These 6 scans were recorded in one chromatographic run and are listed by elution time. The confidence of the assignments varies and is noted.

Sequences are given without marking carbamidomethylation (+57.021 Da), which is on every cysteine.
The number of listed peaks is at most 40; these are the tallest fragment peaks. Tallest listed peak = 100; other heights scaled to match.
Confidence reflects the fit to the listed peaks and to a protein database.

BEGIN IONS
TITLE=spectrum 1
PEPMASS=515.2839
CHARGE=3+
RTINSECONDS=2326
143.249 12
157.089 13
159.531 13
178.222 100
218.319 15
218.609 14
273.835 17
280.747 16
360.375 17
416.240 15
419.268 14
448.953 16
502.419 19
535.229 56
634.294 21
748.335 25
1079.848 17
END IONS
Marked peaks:
mz,ion
535.229,y4
634.294,y5
748.335,y6
Sequence: KALLQK[+114.0429]NVECAR
Confidence: 0.55
Other possibilities: K[+114.0429]ALLQKNVECAR, 0.35
Localization is not certain.

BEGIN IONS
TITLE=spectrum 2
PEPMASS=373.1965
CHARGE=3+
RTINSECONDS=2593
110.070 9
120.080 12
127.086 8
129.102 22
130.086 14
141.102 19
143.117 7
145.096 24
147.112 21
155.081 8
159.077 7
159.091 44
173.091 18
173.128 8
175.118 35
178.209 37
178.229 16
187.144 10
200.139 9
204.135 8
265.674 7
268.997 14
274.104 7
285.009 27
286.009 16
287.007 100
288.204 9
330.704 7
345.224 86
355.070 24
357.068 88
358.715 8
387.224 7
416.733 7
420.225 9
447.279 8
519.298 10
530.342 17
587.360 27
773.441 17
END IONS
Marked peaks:
mz,ion
145.096,a2
155.081,b2-H2O
159.091,imm(W)
173.091,b2
175.118,y1
274.104,internal-TGD
288.204,y2
345.224,y3
387.224,y5^2+
587.360,y4
773.441,y5
Sequence: ATGDWK[+114.0429]GLR
Confidence: 0.99

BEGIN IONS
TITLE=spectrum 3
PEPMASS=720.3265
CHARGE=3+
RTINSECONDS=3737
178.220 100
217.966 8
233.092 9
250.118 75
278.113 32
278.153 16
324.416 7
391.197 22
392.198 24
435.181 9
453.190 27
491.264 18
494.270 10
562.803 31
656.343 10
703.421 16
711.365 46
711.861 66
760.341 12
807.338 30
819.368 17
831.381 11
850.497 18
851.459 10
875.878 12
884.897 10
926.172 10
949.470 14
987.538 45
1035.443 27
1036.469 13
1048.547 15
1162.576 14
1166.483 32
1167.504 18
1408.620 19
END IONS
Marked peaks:
mz,ion
250.118,a2
278.113,b2
391.197,b3
760.341,y12-NH3^2+
807.338,y7
819.368,y13^2+
875.878,y14-H2O^2+
884.897,y14^2+
1035.443,y9
1166.483,y10
1408.620,y11
Sequence: NYIMTQK[+114.0429]MDLDEDTAEK
Confidence: 0.90
Likely also present: EWHHFLVVNMK [z=2] - y2 278.153, y3 392.198, b3 453.190, y4 491.264, b7 949.470, y8 987.538, b9 1162.576

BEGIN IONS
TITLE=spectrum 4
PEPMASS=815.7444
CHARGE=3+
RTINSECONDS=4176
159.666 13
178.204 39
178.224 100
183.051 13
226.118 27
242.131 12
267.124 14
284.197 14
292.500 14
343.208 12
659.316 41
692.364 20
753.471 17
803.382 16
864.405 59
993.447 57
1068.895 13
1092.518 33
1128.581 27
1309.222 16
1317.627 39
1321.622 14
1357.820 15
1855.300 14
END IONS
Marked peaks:
mz,ion
226.118,internal-PQ
343.208,y3
659.316,y12^2+
692.364,y6
753.471,b6
864.405,y8
993.447,y9
1092.518,y10
1317.627,y12
Sequence: K[+114.0429]NVLLANSSSPQVEGDFAMAPR
Confidence: 0.90

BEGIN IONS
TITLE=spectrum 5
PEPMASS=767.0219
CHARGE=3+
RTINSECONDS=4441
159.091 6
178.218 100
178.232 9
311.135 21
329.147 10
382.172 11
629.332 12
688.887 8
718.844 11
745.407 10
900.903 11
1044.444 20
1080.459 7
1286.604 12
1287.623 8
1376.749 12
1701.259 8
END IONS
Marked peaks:
mz,ion
159.091,imm(W)
311.135,b3-H2O
329.147,b3
382.172,b4-H2O
900.903,y14^2+
1044.444,y9
1286.604,y10
Sequence: EAQAVAQEWK[+114.0429]CAFMETSAK
Confidence: 0.60

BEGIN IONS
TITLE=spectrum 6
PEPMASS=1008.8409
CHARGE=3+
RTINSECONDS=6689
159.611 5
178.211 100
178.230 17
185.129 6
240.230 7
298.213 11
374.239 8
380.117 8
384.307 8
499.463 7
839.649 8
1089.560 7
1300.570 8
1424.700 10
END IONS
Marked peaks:
mz,ion
185.129,b2
298.213,b3
374.239,y3
1089.560,y8
1424.700,y11
Sequence: LALMLNDMELVEDIFTSCK[+114.0429]DVVVQK
Confidence: 0.60

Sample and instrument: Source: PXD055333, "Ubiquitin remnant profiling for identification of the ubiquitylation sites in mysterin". The specimen is from Homo sapiens. Experimental condition: strain: HEK293T; material: cells; genotype: mysterin ATPase mutant (K2426A/K2775A) overexpression; extract: K-ε-GG ubiquitin remnant peptide enrichment. The protease used was trypsin. Spectra were recorded on Orbitrap Fusion Lumos using HCD fragmentation.